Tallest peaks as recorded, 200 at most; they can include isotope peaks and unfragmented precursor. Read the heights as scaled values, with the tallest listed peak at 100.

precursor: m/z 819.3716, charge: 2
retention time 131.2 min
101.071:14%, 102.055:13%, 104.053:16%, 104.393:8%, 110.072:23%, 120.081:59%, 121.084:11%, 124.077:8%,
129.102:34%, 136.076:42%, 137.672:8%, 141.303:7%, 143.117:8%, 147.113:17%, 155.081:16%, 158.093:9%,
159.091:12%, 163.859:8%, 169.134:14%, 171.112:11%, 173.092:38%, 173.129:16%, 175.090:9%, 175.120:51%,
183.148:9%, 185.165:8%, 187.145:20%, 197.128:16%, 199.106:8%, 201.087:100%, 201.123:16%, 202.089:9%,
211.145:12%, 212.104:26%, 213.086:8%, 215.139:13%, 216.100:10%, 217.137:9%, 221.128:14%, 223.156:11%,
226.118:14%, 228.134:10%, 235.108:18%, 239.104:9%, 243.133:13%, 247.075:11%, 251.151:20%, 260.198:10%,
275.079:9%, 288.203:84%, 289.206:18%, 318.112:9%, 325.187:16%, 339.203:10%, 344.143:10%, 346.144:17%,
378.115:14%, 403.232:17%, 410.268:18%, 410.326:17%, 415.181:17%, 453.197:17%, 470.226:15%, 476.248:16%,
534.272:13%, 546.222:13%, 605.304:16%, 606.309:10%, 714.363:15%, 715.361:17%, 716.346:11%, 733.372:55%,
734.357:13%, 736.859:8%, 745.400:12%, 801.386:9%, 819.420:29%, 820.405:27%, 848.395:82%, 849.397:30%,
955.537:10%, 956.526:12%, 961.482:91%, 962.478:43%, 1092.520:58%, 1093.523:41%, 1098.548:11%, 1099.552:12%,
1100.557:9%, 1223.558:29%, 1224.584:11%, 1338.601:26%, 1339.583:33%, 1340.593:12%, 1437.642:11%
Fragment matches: y1 +R 175.120, y2 +L 288.203, y3 +D 403.232, y4 +M 534.272, y5 +A 605.304, y6 +Q 733.372, y7 +D 848.395, y8 +L 961.482, y9 +M 1092.520, y10 +M 1223.558, y11 +D 1338.601, y12 +V 1437.642, b2 +AE 201.087, b4 +VD 415.181, b5 +M 546.222, y1-17 158.093, y6-18 715.361, y6-17 716.346, a2 173.092, internal DM 247.075, internal AMD 318.112, internal VDM 346.144, internal DMM 378.115, Imm-Q 101.071, Imm-E 102.055, Imm-M 104.053, b2 isotope 202.089, y2 isotope 289.206, y5 isotope 606.309, y7 isotope 849.397, y8 isotope 962.478, y9 isotope 1093.523
Interpretation: AEVDMMLDQAMDLR (almost certain, 99%)
Chemical formula: C66H112N18O24S3; Calculated monoisotopic mass: 1636.7259 Da; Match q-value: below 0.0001

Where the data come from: Sample source (organism): Dreissena rostriformis bugensis. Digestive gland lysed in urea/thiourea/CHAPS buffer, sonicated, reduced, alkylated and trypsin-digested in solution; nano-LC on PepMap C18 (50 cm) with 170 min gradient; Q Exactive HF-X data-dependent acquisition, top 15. Sample conditions: material: digestive gland. Enzyme: trypsin. Acquisition was done on Q Exactive HF-X.